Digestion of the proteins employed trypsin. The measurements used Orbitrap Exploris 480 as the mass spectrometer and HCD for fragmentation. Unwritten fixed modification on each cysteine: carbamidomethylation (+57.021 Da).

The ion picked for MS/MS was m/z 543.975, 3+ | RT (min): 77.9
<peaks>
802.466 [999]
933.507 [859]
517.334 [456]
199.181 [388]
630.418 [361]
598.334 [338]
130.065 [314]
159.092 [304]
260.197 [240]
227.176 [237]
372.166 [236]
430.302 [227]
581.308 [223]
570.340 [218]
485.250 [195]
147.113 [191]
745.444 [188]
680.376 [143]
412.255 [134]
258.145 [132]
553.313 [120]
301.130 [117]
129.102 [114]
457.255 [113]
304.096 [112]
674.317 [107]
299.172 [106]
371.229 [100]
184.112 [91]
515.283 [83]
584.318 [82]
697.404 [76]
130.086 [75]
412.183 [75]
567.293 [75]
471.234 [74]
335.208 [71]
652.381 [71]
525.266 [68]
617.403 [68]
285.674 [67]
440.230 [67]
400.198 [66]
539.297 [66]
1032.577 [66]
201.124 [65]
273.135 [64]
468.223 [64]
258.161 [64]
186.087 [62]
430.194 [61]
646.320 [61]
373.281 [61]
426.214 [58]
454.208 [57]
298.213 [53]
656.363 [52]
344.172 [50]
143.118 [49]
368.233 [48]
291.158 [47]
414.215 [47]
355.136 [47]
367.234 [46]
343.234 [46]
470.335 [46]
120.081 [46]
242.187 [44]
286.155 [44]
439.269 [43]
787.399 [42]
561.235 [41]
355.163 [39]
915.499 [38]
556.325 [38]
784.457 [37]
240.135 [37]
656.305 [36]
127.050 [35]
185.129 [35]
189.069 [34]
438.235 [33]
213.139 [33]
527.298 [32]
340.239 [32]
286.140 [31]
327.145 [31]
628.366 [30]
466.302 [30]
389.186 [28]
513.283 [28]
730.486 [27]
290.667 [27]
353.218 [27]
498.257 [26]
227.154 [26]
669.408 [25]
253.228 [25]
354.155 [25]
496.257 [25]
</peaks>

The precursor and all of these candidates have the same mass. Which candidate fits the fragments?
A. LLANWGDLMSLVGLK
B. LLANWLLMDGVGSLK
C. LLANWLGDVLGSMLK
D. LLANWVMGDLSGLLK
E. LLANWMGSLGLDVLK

D; LLANWVMGDLSGLLK. Matches among the b and y ions: 7 for A, 7 for B, 7 for C, 15 for D and 7 for E.

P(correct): 99%
What each peak is:
129.102 y1-H2O+
130.086 y1-NH3+
147.113 y1+
159.092 imm(W)
185.129 internal LA
186.087 internal AN
189.069 internal MG
199.181 a2+
201.124 internal LS
227.176 b2+
240.135 internal LSG-H2O
242.187 y2-H2O+
258.145 internal LSG
258.161 internal WV-CO
260.197 y2+
273.135 internal NW-CO
286.140 internal GDL
286.155 internal WV
298.213 b3+
299.172 internal LAN
301.130 internal NW
304.096 internal MGD
371.229 internal LSGL
372.166 internal ANW
373.281 y3+
400.198 internal NWV
412.255 b4+
430.302 y4+
471.234 internal ANWV
485.250 internal LANW
517.334 y5+
570.340 a5+
581.308 b5-NH3+
598.334 b5+
630.418 y6+
669.408 a6+
680.376 b6-NH3+
697.404 b6+
745.444 y7+
784.457 y8-H2O+
802.466 y8+
915.499 y9-H2O+
933.507 y9+
1032.577 y10+